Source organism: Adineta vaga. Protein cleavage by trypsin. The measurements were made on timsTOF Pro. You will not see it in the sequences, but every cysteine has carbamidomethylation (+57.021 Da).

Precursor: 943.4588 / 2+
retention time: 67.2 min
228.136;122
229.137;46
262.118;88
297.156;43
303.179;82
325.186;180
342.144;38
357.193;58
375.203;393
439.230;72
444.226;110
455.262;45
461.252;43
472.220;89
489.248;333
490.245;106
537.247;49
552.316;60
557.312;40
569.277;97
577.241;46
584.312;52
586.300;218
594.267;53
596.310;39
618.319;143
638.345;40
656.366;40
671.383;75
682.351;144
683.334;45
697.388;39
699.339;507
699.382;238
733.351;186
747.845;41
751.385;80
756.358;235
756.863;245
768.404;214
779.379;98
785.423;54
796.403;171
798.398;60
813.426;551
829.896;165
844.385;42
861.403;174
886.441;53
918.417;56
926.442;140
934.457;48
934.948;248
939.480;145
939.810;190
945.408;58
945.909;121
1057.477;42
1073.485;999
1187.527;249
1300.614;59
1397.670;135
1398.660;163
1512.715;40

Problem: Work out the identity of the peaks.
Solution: 618.319 (y5), 861.403 (y7), 1073.485 (y9), 537.247 (y9 2+), 1187.527 (y10), 594.267 (y10 2+), 1300.614 (y11), 1397.670 (y12), 699.339 (y12 2+), 756.358 (y13 2+), 829.896 (y14 2+), 886.441 (y15 2+), 228.136 (b2), 375.203 (b3), 489.248 (b4), 586.300 (b5), 699.382 (b6), 813.426 (b7), 844.385 (y7-NH3), 747.845 (y13-NH3 2+), 357.193 (b3-H2O), 472.220 (b4-NH3), 569.277 (b5-NH3), 682.351 (b6-NH3), 796.403 (b7-NH3), 461.252 (a4), 934.457 (precursor-H2O 2+), 934.948 (precursor-NH3 2+), 262.118 (internal FN), 325.186 (internal NPL), 439.230 (internal NPLN), 756.863 (y13 2+ isotope)

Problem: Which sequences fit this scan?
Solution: NLFNPLNPDNETLDNR
P(correct): 99%
Runners-up: -

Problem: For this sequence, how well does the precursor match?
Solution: The calculated m/z equals 943.4556; accordingly, the error equals +3.4 ppm.

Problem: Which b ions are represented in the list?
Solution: b2, b3, b4, b5, b6 and b7.

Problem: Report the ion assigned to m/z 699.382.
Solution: m/z 699.382 corresponds to b6, i.e. the first 6 residues (NLFNPL), charge 1+.